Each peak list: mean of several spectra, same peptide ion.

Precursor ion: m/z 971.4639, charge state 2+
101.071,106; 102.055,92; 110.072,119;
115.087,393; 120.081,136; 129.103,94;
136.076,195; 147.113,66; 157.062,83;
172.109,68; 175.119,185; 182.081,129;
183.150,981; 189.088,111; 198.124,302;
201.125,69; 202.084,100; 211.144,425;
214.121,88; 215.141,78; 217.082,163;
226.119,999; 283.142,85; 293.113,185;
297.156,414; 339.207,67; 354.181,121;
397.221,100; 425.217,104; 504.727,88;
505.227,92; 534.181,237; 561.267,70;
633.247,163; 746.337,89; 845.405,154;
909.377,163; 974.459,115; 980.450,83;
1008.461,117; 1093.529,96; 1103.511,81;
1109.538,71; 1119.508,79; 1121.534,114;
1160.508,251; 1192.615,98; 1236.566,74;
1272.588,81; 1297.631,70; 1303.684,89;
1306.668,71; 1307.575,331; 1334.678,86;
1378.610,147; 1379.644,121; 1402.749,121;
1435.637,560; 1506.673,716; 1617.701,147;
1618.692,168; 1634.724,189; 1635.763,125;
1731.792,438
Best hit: PLPQAGAFGEEVIVNSEY + a sodium ion in place of a proton (+21.982 Da) (site open) 99%
Protein: Class B acid phosphatase (aphA, P0AE22); Species: Escherichia coli
Identified fragments: 182.08 = y1 | 534.18 = y4 | 633.25 = y5 | 746.34 = y6 | 845.41 = y7 | 974.46 = y8 | 1160.51 = y10 | 1307.58 = y11 | 1378.61 = y12 | 1435.64 = y13 | 1506.67 = y14 | 1634.72 = y15 | 1731.79 = y16 | 211.14 = b2 | 1617.70 = y15-NH3 | 183.15 = a2 | 198.12 = PQ-CO internal | 202.08 = NS internal | 214.12 = VN internal | 226.12 = PQ internal | 297.16 = PQA internal | 339.21 = LPQ internal | 354.18 = PQAG internal | 425.22 = PQAGA internal | 101.07 = imm Q | 102.06 = imm E | 120.08 = imm F | 136.08 = imm Y | 1618.69 = y15-NH3 isotope

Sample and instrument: The sample derives from Escherichia coli. Dissociation method: HCD.